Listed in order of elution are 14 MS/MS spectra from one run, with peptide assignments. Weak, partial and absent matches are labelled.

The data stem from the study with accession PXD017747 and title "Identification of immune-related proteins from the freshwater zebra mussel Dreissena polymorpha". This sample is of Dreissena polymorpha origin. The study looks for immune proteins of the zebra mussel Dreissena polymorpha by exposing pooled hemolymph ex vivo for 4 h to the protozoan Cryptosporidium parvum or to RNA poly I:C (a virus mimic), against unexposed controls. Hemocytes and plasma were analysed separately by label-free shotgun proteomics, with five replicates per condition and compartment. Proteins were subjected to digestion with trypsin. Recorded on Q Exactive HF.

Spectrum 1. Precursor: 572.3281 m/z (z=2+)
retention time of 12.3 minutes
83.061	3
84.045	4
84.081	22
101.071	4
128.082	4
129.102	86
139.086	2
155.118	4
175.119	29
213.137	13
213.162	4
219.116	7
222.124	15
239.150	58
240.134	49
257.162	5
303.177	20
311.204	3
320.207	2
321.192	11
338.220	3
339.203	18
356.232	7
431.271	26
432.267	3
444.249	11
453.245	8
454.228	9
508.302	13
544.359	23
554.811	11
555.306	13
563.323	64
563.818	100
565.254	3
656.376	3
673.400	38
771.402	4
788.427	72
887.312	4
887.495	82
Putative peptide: QKVDELKQR
Certainty: secure
Intensity explained: 78%
Peaks accounted for: 563.818 -> p-NH3²⁺ | 887.495 -> y7 | 788.427 -> y6 | 563.323 -> p-H2O²⁺ | 239.150 -> b2-H2O | 240.134 -> b2-NH3 | 673.400 -> y5 | 175.119 -> y1 | 431.271 -> y3 | 544.359 -> y4 | 84.081 -> Imm-K-NH3 | 303.177 -> y2 | 339.203 -> b3-NH3 | 508.302 -> y8²⁺ | 444.249 -> y7²⁺ | 454.228 -> b4-NH3 | 453.245 -> b4-H2O | 356.232 -> b3 | 257.162 -> b2 | 771.402 -> y6-NH3 | 84.045 -> Imm-E-H2O | 101.071 -> a1 | 338.220 -> b3-H2O | 656.376 -> y5-NH3

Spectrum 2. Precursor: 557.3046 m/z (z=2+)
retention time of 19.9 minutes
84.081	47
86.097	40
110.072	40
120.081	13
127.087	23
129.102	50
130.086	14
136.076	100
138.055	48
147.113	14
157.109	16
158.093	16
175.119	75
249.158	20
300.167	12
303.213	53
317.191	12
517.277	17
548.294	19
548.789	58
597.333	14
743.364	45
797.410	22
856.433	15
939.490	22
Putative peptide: RTIPEAEAAR
Certainty: probable
Intensity explained: 46%
Peaks accounted for: 175.119 -> y1 | 548.789 -> p-NH3²⁺ | 743.364 -> y7 | 86.097 -> Imm-L/I | 797.410 -> b7 | 939.490 -> b9 | 548.294 -> p-H2O²⁺ | 517.277 -> y5 | 157.109 -> y1-H2O | 158.093 -> y1-NH3 | 597.333 -> b5 | 317.191 -> y3 | 300.167 -> y3-NH3

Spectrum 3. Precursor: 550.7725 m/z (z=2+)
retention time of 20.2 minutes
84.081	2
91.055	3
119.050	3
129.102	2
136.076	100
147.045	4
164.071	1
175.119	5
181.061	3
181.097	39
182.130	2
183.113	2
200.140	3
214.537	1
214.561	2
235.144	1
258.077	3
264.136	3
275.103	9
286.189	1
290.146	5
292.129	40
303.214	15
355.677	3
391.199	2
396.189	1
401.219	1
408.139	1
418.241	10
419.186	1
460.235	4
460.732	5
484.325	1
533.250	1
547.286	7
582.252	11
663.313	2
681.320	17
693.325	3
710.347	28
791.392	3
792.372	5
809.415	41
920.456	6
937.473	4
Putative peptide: YQVYEDRK
Certainty: secure
Intensity explained: 69%
Peaks accounted for: 136.076 -> Imm-Y | 809.415 -> y6 | 292.129 -> b2 | 710.347 -> y5 | 303.214 -> y2 | 418.241 -> y3 | 275.103 -> b2-NH3 | 547.286 -> y4 | 460.732 -> y7-NH3²⁺ | 460.235 -> y7-H2O²⁺ | 937.473 -> y7 | 264.136 -> a2 | 693.325 -> y5-NH3 | 355.677 -> y5²⁺ | 391.199 -> b3 | 84.081 -> Imm-K-NH3 | 129.102 -> y1-H2O | 286.189 -> y2-NH3 | 401.219 -> y3-NH3 | 408.139 -> int(YED)

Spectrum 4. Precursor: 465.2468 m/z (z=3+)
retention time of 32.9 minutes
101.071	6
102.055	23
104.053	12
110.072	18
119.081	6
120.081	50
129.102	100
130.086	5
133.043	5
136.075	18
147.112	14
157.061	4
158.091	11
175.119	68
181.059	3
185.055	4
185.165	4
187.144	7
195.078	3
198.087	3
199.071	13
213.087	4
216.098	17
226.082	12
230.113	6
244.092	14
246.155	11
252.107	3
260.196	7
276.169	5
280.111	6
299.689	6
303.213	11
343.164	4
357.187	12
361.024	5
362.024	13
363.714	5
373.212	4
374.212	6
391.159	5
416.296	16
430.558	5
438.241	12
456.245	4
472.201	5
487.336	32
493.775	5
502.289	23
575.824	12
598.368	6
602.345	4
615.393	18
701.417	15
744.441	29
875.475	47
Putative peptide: NEFKMEQALKR
Certainty: secure
Intensity explained: 58%
Peaks accounted for: 175.119 -> y1 | 120.081 -> Imm-F | 875.475 -> y7 | 487.336 -> y4 | 744.441 -> y6 | 502.289 -> y8²⁺ | 102.055 -> Imm-E | 615.393 -> y5 | 216.098 -> a2 | 416.296 -> y3 | 244.092 -> b2 | 104.053 -> Imm-M | 438.241 -> y7²⁺ | 575.824 -> y9²⁺ | 226.082 -> b2-H2O | 303.213 -> y2 | 158.091 -> y1-NH3 | 101.071 -> Imm-Q | 299.689 -> y5-NH3²⁺ | 598.368 -> y5-NH3 | 363.714 -> y6-H2O²⁺ | 391.159 -> b3 | 276.169 -> int(FK) | 493.775 -> y8-NH3²⁺

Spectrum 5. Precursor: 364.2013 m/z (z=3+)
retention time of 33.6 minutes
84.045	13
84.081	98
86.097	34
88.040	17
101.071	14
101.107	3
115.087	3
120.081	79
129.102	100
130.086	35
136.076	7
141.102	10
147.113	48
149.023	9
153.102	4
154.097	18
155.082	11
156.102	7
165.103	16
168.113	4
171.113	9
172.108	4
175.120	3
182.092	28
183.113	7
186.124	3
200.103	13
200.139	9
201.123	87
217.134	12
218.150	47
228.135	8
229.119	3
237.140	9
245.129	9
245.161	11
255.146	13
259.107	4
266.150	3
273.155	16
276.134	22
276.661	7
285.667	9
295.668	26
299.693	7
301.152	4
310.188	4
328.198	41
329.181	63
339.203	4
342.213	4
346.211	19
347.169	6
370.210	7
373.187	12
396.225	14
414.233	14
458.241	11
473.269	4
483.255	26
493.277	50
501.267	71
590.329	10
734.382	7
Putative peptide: DIKGSPFQAK
Certainty: secure
Intensity explained: 83%
Peaks accounted for: 129.102 -> y1-H2O | 84.081 -> Imm-K-NH3 | 201.123 -> a2 | 120.081 -> Imm-F | 501.267 -> b5 | 329.181 -> y3-NH3 | 493.277 -> y4 | 147.113 -> y1 | 218.150 -> y2 | 328.198 -> y3-H2O | 130.086 -> y1-NH3 | 86.097 -> Imm-L/I | 295.668 -> y5²⁺ | 483.255 -> b5-H2O | 276.134 -> int(FQ) | 346.211 -> y3 | 88.040 -> a1 | 273.155 -> int(KGS) | 101.071 -> Imm-Q | 396.225 -> b4-H2O | 414.233 -> b4 | 255.146 -> int(KGS-H2O) | 200.103 -> int(QA) | 84.045 -> Imm-Q-NH3 | 373.187 -> int(PFQ) | 217.134 -> int(PF-CO) | 590.329 -> y5 | 200.139 -> y2-H2O | 245.129 -> int(PF) | 370.210 -> int(KGSP) | 734.382 -> y7 | 347.169 -> int(FQA) | 172.108 -> int(QA-CO) | 339.203 -> b3-H2O | 473.269 -> a5 | 186.124 -> int(KG) | 101.107 -> Imm-K | 229.119 -> b2

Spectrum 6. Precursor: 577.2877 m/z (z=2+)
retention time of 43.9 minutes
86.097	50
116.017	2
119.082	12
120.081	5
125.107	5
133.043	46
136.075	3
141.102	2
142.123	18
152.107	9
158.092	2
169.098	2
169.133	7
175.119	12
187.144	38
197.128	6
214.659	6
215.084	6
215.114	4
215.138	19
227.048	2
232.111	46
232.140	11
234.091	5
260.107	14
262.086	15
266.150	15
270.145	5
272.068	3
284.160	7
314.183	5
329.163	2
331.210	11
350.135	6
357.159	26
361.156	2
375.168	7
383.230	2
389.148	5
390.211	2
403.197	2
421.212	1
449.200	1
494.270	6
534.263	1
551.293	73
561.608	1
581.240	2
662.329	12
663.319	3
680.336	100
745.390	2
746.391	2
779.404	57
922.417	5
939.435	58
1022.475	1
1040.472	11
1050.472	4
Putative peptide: LTC(+57.02)VEGYVGR
Certainty: secure
Intensity explained: 84%
Peaks accounted for: 680.336 -> y6 | 551.293 -> y5 | 939.435 -> y8 | 779.404 -> y7 | 86.097 -> Imm-L/I | 232.111 -> int(C(+57.02)V-CO) | 133.043 -> Imm-C(cam) | 187.144 -> a2 | 357.159 -> b3-H2O | 215.138 -> b2 | 262.086 -> int(TC(+57.02)) | 260.107 -> int(C(+57.02)V) | 662.329 -> y6-H2O | 175.119 -> y1 | 331.210 -> y3 | 1040.472 -> y9 | 232.140 -> y2 | 375.168 -> b3 | 197.128 -> b2-H2O | 494.270 -> y4 | 350.135 -> int(EGY) | 314.183 -> y3-NH3 | 389.148 -> int(C(+57.02)VE) | 234.091 -> int(TC(+57.02)-CO) | 215.114 -> y2-NH3 | 136.075 -> Imm-Y | 663.319 -> y6-NH3 | 158.092 -> y1-NH3 | 390.211 -> y7²⁺ | 361.156 -> int(TC(+57.02)V) | 534.263 -> y5-NH3 | 449.200 -> int(VEGY) | 1022.475 -> y9-H2O

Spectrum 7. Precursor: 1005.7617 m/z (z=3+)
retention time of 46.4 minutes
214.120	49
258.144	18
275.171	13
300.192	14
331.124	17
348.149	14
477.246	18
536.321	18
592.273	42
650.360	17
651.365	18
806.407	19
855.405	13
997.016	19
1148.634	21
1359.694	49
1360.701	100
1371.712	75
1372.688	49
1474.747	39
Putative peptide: SDQC(+57.02)QC(+57.02)M(+15.99)QSQC(+57.02)SKPVNQELVDMAQK
Certainty: uncertain
Peaks accounted for: 592.273 -> y5 | 477.246 -> y4 | 258.144 -> y2-NH3 | 331.124 -> b3 | 275.171 -> y2
Further peaks fit a co-eluting peptide: SIVVHNPDGSKLSC(+57.02)AVIGR/2 at m/z 1005.03, with 300.192 -> b3 | 536.321 -> b5 | 650.360 -> b6 | 1359.694 -> y13

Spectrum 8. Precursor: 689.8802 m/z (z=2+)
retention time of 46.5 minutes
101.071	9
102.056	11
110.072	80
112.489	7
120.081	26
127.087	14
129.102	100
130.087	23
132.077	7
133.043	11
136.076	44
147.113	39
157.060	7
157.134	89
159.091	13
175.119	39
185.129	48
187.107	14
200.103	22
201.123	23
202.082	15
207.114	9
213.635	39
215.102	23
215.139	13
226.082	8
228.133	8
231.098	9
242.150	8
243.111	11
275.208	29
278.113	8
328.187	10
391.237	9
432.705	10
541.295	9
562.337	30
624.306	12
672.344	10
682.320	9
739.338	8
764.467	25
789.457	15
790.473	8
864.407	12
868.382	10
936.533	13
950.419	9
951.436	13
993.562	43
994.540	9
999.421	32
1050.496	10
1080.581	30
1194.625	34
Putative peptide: ALNSGFVQGMVKK
Certainty: secure
Intensity explained: 45%
Peaks accounted for: 129.102 -> y1-H2O | 157.134 -> a2 | 185.129 -> b2 | 993.562 -> y9 | 147.113 -> y1 | 1194.625 -> y11 | 1080.581 -> y10 | 562.337 -> y5 | 275.208 -> y2 | 120.081 -> Imm-F | 130.087 -> y1-NH3 | 789.457 -> y7 | 936.533 -> y8 | 101.071 -> Imm-Q

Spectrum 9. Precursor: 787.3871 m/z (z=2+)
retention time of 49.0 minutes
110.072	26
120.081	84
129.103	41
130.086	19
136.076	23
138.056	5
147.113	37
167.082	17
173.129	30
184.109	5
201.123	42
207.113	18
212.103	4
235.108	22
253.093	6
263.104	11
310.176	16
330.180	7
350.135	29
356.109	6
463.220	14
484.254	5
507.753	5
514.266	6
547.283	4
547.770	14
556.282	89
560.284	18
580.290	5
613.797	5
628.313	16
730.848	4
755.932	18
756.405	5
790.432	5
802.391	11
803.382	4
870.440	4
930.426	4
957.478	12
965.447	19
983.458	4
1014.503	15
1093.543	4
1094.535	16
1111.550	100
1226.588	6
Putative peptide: ISFDPGSNKNGFYK
Certainty: secure
Intensity explained: 82%
Peaks accounted for: 1111.550 -> y10 | 556.282 -> y10²⁺ | 120.081 -> Imm-F | 201.123 -> b2 | 129.103 -> y1-H2O | 147.113 -> y1 | 173.129 -> a2 | 350.135 -> int(SFD) | 136.076 -> Imm-Y | 235.108 -> int(SF) | 130.086 -> y1-NH3 | 207.113 -> int(SF-CO) | 628.313 -> y5 | 310.176 -> y2 | 1094.535 -> y10-NH3 | 1014.503 -> y9 | 547.770 -> y10-NH3²⁺ | 463.220 -> b4 | 957.478 -> y8 | 263.104 -> int(FD) | 330.180 -> b3-H2O | 1226.588 -> y11 | 514.266 -> y4 | 507.753 -> y9²⁺ | 756.405 -> y6 | 613.797 -> y11²⁺ | 484.254 -> int(PGSNK) | 1093.543 -> y10-H2O | 730.848 -> y13²⁺ | 870.440 -> y7 | 547.283 -> y10-H2O²⁺

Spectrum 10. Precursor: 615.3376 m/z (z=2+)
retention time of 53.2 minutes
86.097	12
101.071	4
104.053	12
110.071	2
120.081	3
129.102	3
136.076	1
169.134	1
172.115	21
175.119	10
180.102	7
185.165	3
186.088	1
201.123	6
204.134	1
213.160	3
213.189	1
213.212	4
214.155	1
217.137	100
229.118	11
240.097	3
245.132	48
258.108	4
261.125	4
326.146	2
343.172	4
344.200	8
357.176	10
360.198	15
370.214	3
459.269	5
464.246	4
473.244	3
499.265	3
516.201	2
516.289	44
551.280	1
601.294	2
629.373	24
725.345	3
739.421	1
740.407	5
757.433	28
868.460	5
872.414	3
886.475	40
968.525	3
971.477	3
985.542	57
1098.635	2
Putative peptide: MIVEQIGVGQR
Certainty: secure
Intensity explained: 86%
Peaks accounted for: 217.137 -> a2 | 985.542 -> y9 | 245.132 -> b2 | 516.289 -> y5 | 886.475 -> y8 | 757.433 -> y7 | 629.373 -> y6 | 360.198 -> y3 | 86.097 -> Imm-L/I | 104.053 -> Imm-M | 229.118 -> int(VE) | 357.176 -> int(VEQ) | 175.119 -> y1 | 344.200 -> b3 | 201.123 -> int(VE-CO) | 740.407 -> y7-NH3 | 459.269 -> y4 | 868.460 -> y8-H2O | 258.108 -> int(EQ) | 343.172 -> y3-NH3 | 101.071 -> Imm-Q | 499.265 -> y5-NH3 | 185.165 -> int(IV-CO) | 968.525 -> y9-NH3 | 213.160 -> int(IV) | 240.097 -> int(EQ-H2O) | 473.244 -> b4 | 1098.635 -> y10 | 186.088 -> int(GQ)

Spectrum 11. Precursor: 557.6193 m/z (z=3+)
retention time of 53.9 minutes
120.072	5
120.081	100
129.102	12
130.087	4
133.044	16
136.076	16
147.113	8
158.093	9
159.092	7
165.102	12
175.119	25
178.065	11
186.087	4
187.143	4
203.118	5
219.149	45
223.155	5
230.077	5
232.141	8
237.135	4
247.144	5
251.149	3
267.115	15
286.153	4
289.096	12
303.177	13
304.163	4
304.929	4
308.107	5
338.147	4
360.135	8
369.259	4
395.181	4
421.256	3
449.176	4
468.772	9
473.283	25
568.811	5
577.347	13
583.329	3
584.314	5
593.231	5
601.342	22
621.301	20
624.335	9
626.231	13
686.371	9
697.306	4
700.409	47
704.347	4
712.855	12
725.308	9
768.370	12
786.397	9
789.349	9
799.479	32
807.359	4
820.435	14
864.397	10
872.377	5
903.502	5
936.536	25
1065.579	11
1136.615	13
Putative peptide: VFC(+57.02)QAEHVVQGIAGR
Certainty: secure
Intensity explained: 64%
Peaks accounted for: 120.081 -> Imm-F | 700.409 -> y7 | 219.149 -> a2 | 799.479 -> y8 | 175.119 -> y1 | 473.283 -> y5 | 936.536 -> y9 | 601.342 -> y6 | 133.044 -> Imm-C(cam) | 1136.615 -> y11 | 303.177 -> y3 | 289.096 -> int(C(+57.02)Q) | 712.855 -> y13²⁺ | 1065.579 -> y10 | 158.093 -> y1-NH3 | 468.772 -> y9²⁺ | 786.397 -> y14²⁺ | 360.135 -> int(C(+57.02)QA) | 232.141 -> y2 | 584.314 -> y6-NH3 | 247.144 -> b2 | 872.377 -> b7 | 308.107 -> int(FC(+57.02)) | 568.811 -> y11²⁺ | 286.153 -> y3-NH3 | 338.147 -> int(AEH) | 704.347 -> y13-NH3²⁺ | 186.087 -> int(QG) | 237.135 -> int(HV)

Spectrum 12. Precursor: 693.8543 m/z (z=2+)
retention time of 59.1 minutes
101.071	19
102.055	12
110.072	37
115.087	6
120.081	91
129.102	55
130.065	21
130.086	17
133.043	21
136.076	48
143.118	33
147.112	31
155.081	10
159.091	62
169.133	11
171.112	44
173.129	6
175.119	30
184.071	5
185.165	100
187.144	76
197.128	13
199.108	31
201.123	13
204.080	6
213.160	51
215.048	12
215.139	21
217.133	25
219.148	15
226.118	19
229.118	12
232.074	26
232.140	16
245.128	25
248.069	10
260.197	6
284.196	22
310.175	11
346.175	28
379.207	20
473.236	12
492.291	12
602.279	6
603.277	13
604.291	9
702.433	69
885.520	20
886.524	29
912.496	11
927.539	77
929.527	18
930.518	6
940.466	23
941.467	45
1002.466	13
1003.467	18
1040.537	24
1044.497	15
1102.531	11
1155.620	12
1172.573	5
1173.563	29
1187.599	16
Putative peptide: AC(+57.02)NNPQPLLFGR
Certainty: secure
Intensity explained: 25%
Peaks accounted for: 120.081 -> Imm-F | 927.539 -> y8 | 702.433 -> y6 | 175.119 -> y1 | 232.074 -> b2 | 133.043 -> Imm-C(cam) | 379.207 -> y3 | 101.071 -> Imm-Q | 232.140 -> y2 | 1155.620 -> y10 | 492.291 -> y4 | 204.080 -> a2

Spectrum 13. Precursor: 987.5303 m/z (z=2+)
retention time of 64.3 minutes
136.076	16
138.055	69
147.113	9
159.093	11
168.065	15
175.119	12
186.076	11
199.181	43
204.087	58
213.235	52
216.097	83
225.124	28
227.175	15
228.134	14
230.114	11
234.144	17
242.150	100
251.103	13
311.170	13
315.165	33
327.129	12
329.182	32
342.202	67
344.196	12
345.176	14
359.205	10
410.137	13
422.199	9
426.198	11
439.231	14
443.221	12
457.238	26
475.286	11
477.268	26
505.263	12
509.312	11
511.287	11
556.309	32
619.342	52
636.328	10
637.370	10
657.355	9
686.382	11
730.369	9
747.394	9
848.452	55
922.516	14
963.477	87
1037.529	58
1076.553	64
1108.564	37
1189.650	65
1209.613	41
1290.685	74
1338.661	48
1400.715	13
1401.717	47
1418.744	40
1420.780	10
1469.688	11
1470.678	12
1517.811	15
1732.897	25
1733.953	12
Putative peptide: LQSQVQTLIDTQGSLQSK
Certainty: secure
Intensity explained: 64%
Peaks accounted for: 242.150 -> b2 | 963.477 -> y9 | 216.097 -> int(QS) | 1290.685 -> y12 | 342.202 -> int(LID) | 1189.650 -> y11 | 1076.553 -> y10 | 848.452 -> y8 | 619.342 -> y6 | 1401.717 -> y13-NH3 | 199.181 -> int(LI-CO) | 1418.744 -> y13 | 315.165 -> int(SQV) | 556.309 -> b5 | 329.182 -> b3 | 225.124 -> b2-NH3 | 457.238 -> b4 | 1732.897 -> y16 | 234.144 -> y2 | 1517.811 -> y14 | 227.175 -> int(LI) | 439.231 -> b4-H2O | 345.176 -> y3-NH3 | 228.134 -> int(QV) | 311.170 -> b3-H2O | 1400.715 -> y13-H2O | 344.196 -> y3-H2O | 443.221 -> int(QSQV) | 230.114 -> int(QT) | 475.286 -> y4 | 147.113 -> y1 | 730.369 -> y7-NH3 | 747.394 -> y7

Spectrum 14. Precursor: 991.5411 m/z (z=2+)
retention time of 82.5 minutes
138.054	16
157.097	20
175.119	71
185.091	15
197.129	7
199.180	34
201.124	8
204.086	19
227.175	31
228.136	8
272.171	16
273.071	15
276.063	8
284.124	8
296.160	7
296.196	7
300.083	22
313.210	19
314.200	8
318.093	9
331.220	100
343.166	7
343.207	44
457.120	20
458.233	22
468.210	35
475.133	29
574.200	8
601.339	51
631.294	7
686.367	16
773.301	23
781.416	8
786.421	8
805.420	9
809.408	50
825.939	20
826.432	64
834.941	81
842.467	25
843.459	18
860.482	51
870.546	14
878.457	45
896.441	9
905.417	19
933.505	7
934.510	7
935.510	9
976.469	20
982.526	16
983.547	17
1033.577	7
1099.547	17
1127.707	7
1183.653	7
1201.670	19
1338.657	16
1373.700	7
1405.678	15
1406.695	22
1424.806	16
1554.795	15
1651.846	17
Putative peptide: LLSPPTGDLLDVLAMDRR
Certainty: probable
Intensity explained: 57%
Peaks accounted for: 331.220 -> y2 | 834.941 -> y15²⁺ | 175.119 -> y1 | 826.432 -> y15-NH3²⁺ | 860.482 -> y7 | 601.339 -> y10²⁺ | 878.457 -> y16²⁺ | 468.210 -> int(PPTGD) | 199.180 -> a2 | 227.175 -> b2 | 842.467 -> y7-H2O | 825.939 -> y15-H2O²⁺ | 157.097 -> int(SP-CO) | 313.210 -> y2-H2O | 1201.670 -> y10 | 1651.846 -> b16 | 982.526 -> p-H2O²⁺ | 185.091 -> int(SP) | 1554.795 -> y14-NH3 | 201.124 -> int(LS) | 781.416 -> b8 | 786.421 -> y14²⁺ | 631.294 -> y5-NH3 | 296.160 -> int(PPT) | 296.196 -> b3-H2O | 1183.653 -> y10-H2O